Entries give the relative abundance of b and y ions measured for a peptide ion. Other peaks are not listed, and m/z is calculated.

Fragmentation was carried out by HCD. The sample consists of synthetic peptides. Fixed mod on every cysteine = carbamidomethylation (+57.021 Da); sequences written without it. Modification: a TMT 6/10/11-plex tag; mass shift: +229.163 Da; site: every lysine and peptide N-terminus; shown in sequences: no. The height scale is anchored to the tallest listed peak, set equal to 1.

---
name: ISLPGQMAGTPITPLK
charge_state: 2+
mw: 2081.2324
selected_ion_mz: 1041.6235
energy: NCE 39
mz: [430.286,586.413,543.370,376.276,897.597,343.254,687.460,825.503,1185.650,956.544,1055.666,1084.602,697.445,1027.581,1126.703,1539.877,489.360,998.645,640.423,800.544,1257.744,1395.787,1496.834,770.442,1442.824]
height: [1.000,0.930,0.590,0.460,0.400,0.380,0.310,0.170,0.110,0.090,0.060,0.060,0.050,0.050,0.050,0.050,0.040,0.030,0.020,0.020,0.020,0.020,0.020,0.010,0.010]
label: ["b2","y3","b3","y1","y6","b1","y4","b6","b10","b7","y8","b9","b5","b8","y9","y13","y2","y7","b4","y5","y10","b12","b13","y13^2","y12"]

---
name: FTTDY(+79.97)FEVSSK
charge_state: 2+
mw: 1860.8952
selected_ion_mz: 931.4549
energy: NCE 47
mz: [377.239,694.361,376.276,550.340,478.286,463.308,649.408,579.334,937.391,778.451,925.519,1084.459,1213.502]
height: [1.000,0.960,0.510,0.410,0.360,0.320,0.140,0.130,0.090,0.070,0.040,0.040,0.030]
label: ["b1","b4","y1","y3","b2","y2","y4","b3","b5","y5","y6","b6","b7"]

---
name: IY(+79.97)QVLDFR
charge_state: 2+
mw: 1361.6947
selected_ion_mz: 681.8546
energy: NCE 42
mz: [322.187,175.119,714.343,343.254,813.411,586.284,1041.522,437.214,926.495,550.298,1020.455,649.367]
height: [1.000,0.220,0.170,0.130,0.110,0.090,0.080,0.040,0.030,0.020,0.020,0.010]
label: ["y2","y1","b3","b1","b4","b2","b6","y3","b5","y4","y7","y5"]